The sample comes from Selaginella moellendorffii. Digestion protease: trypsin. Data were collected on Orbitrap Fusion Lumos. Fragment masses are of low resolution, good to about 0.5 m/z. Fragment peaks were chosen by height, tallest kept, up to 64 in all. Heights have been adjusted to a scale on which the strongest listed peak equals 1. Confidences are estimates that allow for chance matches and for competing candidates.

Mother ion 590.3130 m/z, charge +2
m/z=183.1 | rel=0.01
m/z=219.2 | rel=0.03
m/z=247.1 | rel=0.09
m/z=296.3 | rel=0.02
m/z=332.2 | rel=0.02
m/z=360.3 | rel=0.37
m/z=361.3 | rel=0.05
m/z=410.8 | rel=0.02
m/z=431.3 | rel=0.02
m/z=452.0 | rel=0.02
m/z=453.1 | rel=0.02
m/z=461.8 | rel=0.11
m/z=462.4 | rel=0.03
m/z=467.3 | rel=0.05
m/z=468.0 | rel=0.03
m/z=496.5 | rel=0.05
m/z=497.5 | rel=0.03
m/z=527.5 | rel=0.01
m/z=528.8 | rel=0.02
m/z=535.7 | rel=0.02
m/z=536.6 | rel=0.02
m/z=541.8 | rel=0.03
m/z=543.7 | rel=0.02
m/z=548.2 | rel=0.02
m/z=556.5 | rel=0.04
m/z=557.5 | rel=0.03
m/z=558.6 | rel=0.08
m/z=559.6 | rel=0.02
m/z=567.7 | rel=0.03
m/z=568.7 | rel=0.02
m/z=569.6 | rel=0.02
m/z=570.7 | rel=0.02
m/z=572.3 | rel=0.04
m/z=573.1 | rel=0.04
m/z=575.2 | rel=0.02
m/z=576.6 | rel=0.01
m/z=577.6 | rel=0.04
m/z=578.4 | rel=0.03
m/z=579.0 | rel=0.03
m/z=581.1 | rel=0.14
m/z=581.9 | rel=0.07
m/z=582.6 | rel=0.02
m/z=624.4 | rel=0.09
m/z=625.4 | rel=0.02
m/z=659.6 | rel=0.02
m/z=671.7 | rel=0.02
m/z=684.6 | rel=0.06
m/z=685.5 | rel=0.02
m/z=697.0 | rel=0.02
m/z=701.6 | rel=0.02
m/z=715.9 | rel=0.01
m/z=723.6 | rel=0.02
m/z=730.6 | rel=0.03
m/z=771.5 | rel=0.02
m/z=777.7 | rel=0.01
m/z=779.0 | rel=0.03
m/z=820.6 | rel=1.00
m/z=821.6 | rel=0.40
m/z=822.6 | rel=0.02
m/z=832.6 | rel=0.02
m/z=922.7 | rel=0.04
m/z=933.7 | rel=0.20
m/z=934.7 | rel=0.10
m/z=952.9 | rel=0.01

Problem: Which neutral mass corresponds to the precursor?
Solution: From (m/z − 1.00728) × 2 we get 1178.611 Da.

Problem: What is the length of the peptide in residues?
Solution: It contains 11 residues.

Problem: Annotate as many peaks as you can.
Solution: 219.2 a2, 247.1 b2, 360.3 b3, 361.3 b3 isotope, 496.5 y4, 556.5 b5, 624.4 y6, 625.4 y6 isotope, 684.6 b7, 685.5 b7 isotope, 723.6 y7, 771.5 b8, 820.6 y8, 821.6 y8 isotope, 933.7 y9, 934.7 y9 isotope

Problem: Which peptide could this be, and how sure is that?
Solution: M(ox)VLPVGASSFR 0.99

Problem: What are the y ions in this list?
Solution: y4, y6, y7, y8 and y9.